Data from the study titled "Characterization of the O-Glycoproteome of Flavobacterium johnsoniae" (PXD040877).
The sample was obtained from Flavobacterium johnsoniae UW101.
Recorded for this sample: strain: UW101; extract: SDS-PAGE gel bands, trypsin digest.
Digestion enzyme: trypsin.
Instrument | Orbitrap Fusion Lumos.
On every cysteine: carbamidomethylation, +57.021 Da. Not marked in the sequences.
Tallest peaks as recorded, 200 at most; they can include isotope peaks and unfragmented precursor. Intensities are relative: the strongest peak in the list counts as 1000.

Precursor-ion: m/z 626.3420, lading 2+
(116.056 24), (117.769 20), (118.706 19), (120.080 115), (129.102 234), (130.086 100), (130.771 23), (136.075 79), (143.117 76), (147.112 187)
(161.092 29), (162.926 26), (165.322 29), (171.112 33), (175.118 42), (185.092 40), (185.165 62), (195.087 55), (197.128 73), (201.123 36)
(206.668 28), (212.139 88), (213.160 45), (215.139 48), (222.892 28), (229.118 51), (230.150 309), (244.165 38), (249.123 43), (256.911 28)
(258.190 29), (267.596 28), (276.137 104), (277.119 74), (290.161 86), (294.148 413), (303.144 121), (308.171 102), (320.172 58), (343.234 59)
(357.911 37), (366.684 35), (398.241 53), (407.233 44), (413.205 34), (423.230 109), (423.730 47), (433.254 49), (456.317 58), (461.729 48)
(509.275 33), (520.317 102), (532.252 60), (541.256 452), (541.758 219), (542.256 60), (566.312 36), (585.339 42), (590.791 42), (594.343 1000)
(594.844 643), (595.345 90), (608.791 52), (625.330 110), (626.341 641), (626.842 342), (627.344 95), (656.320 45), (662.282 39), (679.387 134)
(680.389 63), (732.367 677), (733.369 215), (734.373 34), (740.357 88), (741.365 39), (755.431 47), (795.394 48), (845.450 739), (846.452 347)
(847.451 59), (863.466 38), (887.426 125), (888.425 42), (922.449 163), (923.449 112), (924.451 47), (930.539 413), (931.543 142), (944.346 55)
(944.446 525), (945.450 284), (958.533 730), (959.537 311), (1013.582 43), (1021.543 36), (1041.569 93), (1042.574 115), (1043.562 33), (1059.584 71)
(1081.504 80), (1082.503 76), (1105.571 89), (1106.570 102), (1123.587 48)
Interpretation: YRLPSDLIM(+15.99)K (secure, 99%)
Modified residues: oxidation on M9
Elemental formula: C56H94N14O16S
Calculated monoisotopic mass: 1250.6693 Da
Bond coverage: 6 of 9
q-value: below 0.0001
Peak labels: 147.112 = y1+ | 294.148 = y2+ | 407.233 = y3+ | 520.317 = y4+ | 320.172 = b2+ | 433.254 = b3+ | 732.367 = b6+ | 366.684 = b6++ | 845.450 = b7+ | 423.230 = b7++ | 958.533 = b8+ | 1105.571 = b9+ | 129.102 = y1-H2O+ | 130.086 = y1-NH3+ | 230.150 = y2-CH4SO+ | 276.137 = y2-H2O+ | 277.119 = y2-NH3+ | 343.234 = y3-CH4SO+ | 456.317 = y4-CH4SO+ | 755.431 = y7-CH4SO+ | 303.144 = b2-NH3+ | 1041.569 = b9-CH4SO+ | 930.539 = a8+ | 594.343 = parent-CH4SO++ | 626.341 = parent++ | 413.205 = internal LPSD | 136.075 = imm Y | 423.730 = b7++ isotope | 594.844 = parent-CH4SO++ isotope | 595.345 = parent-CH4SO++ 2nd isotope | 626.842 = parent++ isotope | 627.344 = parent++ 2nd isotope | 733.369 = b6+ isotope | 734.373 = b6+ 2nd isotope | 846.452 = b7+ isotope | 847.451 = b7+ 2nd isotope | 931.543 = a8+ isotope | 959.537 = b8+ isotope | 1042.574 = b9-CH4SO+ isotope | 1106.570 = b9+ isotope